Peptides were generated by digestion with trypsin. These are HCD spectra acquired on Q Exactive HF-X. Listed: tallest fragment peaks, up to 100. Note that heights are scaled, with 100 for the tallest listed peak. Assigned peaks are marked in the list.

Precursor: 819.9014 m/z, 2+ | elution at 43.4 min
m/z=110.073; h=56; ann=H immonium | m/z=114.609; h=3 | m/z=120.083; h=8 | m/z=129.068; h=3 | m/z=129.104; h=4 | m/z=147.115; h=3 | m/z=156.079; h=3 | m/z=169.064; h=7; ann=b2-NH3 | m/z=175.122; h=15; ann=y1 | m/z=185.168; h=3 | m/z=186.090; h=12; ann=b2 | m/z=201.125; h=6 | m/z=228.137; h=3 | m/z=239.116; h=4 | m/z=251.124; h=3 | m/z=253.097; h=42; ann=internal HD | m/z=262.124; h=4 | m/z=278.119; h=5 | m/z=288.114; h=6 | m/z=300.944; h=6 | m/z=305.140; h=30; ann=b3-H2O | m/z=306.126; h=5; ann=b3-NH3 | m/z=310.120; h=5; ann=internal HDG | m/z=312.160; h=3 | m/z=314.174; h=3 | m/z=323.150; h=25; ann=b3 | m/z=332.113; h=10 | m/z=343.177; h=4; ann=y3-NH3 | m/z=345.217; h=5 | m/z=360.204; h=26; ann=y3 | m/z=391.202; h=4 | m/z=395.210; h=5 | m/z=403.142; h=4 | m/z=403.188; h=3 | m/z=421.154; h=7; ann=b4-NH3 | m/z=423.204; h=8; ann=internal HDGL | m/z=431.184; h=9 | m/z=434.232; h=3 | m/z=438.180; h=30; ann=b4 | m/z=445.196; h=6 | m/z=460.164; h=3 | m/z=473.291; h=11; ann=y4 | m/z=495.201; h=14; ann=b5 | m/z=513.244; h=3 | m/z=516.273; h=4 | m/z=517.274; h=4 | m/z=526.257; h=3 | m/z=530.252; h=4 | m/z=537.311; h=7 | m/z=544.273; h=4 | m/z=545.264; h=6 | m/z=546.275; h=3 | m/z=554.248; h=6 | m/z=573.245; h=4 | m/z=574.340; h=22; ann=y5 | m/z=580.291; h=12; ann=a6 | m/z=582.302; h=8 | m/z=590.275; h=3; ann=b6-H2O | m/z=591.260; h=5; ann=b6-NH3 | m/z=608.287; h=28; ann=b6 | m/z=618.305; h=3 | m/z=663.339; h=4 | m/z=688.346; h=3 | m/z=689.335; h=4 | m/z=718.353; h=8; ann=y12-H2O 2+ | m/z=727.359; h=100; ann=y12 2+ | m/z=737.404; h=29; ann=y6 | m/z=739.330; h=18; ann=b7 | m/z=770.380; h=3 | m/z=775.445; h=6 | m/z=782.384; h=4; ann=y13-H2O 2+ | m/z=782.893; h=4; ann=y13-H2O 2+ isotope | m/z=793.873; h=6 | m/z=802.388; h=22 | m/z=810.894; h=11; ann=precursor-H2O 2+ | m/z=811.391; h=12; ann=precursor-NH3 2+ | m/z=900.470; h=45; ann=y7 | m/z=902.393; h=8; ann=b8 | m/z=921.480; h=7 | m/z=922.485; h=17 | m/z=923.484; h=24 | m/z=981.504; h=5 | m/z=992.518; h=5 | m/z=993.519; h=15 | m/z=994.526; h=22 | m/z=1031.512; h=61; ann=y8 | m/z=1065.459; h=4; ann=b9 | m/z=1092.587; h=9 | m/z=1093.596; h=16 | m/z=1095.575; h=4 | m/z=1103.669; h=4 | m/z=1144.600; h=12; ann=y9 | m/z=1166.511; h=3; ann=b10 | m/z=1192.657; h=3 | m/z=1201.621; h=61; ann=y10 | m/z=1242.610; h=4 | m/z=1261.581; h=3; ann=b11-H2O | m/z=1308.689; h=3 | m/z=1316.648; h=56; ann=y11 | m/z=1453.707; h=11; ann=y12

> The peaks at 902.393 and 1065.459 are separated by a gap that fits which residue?
The gap amounts to 163.066; the matching residue is tyrosine (Y) at residue mass 163.063.

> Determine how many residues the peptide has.
14 residues in total.

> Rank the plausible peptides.
1. GQHDGLMYYTIGQR (high)

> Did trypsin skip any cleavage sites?
Count: 0.

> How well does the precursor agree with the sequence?
The calculated m/z comes out at 819.8883, for an error of +16.0 ppm.

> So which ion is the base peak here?
The peak at m/z 727.359 comes from y12 2+, that is, the last 12 residues (HDGLMYYTIGQR), charge 2+.